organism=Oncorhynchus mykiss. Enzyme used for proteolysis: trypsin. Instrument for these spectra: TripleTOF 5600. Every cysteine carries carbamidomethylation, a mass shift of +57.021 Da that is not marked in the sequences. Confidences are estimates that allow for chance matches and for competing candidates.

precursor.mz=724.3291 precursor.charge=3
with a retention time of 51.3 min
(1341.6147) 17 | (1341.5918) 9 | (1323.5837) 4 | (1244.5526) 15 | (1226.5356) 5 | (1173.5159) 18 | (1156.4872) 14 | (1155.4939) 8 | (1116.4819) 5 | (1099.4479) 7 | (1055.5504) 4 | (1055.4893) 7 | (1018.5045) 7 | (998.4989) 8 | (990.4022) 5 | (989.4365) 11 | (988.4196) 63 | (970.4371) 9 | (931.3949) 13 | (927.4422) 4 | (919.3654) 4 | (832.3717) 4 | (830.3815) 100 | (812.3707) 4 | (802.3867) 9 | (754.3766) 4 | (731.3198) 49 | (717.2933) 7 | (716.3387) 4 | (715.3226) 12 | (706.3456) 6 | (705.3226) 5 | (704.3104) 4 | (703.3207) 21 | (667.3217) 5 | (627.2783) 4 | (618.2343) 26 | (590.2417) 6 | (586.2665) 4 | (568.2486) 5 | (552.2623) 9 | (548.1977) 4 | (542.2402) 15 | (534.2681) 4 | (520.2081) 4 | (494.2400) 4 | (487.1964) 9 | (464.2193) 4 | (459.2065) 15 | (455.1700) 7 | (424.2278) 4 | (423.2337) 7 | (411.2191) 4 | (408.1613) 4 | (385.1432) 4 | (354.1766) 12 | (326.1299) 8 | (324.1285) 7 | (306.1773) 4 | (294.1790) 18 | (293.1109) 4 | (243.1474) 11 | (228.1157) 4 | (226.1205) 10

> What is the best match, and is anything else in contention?
1. YEGHMIVPAGQGTDYEEFK: 99%

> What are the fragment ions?
293.1109 [b2], 294.1790 [y2], 324.1285 [int(EGH)], 354.1766 [int(PAGQ)], 455.1700 [int(EGHM)], 464.2193 [b8++], 487.1964 [b4], 552.2623 [y4], 618.2343 [b5], 703.3207 [a6], 715.3226 [y5], 731.3198 [b6], 802.3867 [a7], 812.3707 [b7-H2O], 830.3815 [b7], 927.4422 [b8], 931.3949 [y7], 988.4196 [y8], 1055.4893 [b10], 1099.4479 [y9-NH3], 1116.4819 [y9], 1155.4939 [y10-H2O], 1156.4872 [y10-NH3], 1173.5159 [y10], 1226.5356 [y11-H2O], 1244.5526 [y11], 1323.5837 [y12-H2O], 1341.5918 [y12], 1341.6147 [b13]

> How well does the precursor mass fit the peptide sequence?
The m/z should be 724.3298 in theory, so the error is -1.0 ppm.

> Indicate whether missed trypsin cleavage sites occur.
No.

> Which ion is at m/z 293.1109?
The annotation at m/z 293.1109 is b2, which stands for the first 2 residues (YE), charge 1+.